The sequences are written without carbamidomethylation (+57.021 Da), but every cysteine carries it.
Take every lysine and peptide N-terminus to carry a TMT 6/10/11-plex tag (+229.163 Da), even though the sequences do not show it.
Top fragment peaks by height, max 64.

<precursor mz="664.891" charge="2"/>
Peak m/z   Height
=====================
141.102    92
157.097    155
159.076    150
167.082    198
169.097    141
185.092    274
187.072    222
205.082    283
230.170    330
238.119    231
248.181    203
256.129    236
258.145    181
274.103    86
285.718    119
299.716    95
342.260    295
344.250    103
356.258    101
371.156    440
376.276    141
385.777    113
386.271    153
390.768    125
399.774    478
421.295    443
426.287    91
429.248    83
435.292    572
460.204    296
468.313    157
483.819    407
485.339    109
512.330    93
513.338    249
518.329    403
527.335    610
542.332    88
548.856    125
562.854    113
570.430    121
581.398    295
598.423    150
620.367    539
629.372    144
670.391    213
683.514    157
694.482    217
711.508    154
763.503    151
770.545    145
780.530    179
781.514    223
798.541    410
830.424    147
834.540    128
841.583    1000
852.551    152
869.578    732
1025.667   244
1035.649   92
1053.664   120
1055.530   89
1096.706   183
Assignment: RVIISAPSADA, almost certain
Modifications: only the fixed ones; Chemical formula: C55[13C]4H102N15[15N]O18; Calculated monoisotopic mass: 1327.7663 Da; Matched intensity: 76%; Taxon: Homo sapiens
Annotation: 841.583 a6 | 869.578 b6 | 527.335 b8++ | 435.292 b6++ | 620.367 b10++ | 399.774 b5++ | 371.156 int(PSAD) | 798.541 b5 | 483.819 b7++ | 518.329 b8-H2O++ | 230.170 whole tag | 460.204 y5 | 581.398 b3-NH3 | 205.082 y2 | 185.092 int(PS) | 1025.667 a8 | 256.129 int(SAP) | 238.119 int(SAP-H2O) | 781.514 b5-NH3 | 187.072 y2-H2O | 694.482 b4-NH3 | 167.082 int(PS-H2O) | 780.530 b5-H2O | 468.313 b2-NH3 | 683.514 a4 | 157.097 int(PS-CO) | 711.508 b4 | 386.271 b1 | 852.551 b6-NH3 | 598.423 b3 | 159.076 int(SA) | 770.545 a5 | 169.097 int(AP) | 390.768 b5-H2O++ | 570.430 a3 | 1053.664 b8 | 562.854 b9++ | 485.339 b2 | 141.102 int(AP-CO) | 1035.649 b8-H2O | 426.287 b6-H2O++ | 274.103 int(SAD)

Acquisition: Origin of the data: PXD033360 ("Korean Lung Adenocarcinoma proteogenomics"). The biological source of the sample is Homo sapiens. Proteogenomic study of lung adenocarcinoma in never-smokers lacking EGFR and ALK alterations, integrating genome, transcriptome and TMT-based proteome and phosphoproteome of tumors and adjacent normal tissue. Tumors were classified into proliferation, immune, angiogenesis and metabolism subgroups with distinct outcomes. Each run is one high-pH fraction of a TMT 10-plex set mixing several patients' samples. Sample details: material: lung tissue; clinical group: never-smoker lung adenocarcinoma without EGFR or ALK alteration; extract: tryptic peptides, high-pH reversed-phase fraction, global proteome; fraction: 21. Proteins were digested with trypsin. The measurements used Q Exactive as the mass spectrometer and HCD for fragmentation.